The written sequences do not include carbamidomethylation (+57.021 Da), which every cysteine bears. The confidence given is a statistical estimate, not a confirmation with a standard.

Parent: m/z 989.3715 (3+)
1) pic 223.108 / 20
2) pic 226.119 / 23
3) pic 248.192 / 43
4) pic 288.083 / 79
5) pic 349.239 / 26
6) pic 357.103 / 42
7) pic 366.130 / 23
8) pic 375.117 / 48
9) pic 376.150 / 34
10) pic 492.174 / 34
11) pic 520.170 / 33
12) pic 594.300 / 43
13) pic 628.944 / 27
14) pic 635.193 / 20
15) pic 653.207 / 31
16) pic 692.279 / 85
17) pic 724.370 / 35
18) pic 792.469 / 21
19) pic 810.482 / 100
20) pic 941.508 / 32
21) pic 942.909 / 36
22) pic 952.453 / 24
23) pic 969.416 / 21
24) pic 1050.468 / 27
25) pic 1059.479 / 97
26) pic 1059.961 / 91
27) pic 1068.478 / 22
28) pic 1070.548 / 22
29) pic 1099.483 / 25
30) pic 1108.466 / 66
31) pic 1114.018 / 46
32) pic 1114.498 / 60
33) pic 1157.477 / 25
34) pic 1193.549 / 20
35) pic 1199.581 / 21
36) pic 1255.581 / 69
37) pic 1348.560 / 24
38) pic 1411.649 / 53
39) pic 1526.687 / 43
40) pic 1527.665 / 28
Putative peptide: DGDSYDPYDFS[Phospho]DT[Phospho]EEEMPQVHTPK[Label:2H(4)] (confidence 45%); DGDSYDPY[Phospho]DFS[Phospho]DTEEEMPQVHTPK[Label:2H(4)] (confidence 30%); DGDSYDPY[Phospho]DFSDT[Phospho]EEEMPQVHTPK[Label:2H(4)] (confidence 15%)
The peaks do not settle the modification site.
Organism: Homo sapiens | Measured neutral mass: 2965.093 Da
Peak annotations, assuming the first: y2 = 248.19, y3 = 349.24, y7 = 810.48, y8 = 941.51, y9 = 1070.55, y10 = 1199.58, b3 = 288.08, b4 = 375.12, b6 = 653.21, y7-H2O = 792.47, y13-H3PO4 = 1526.69, y18-H3PO4²⁺ = 1108.47, y22-H3PO4²⁺ = 1348.56, b4-H2O = 357.10, b5-H2O = 520.17, b6-H2O = 635.19, int. PQ = 226.12, int. DSY = 366.13, int. YDP = 376.15

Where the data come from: The biological source of the sample is Homo sapiens. Conditions of this sample: strain: Jurkat (CD22BBz CAR clone) co-incubated with NALM6; material: cells; time: 15 min co-incubation; extract: phosphopeptides (TiO2 and Fe-NTA enrichment); fraction: high pH fraction 6. Digestion was done with trypsin. Fragmentation by HCD; spectra measured on Q Exactive HF-X.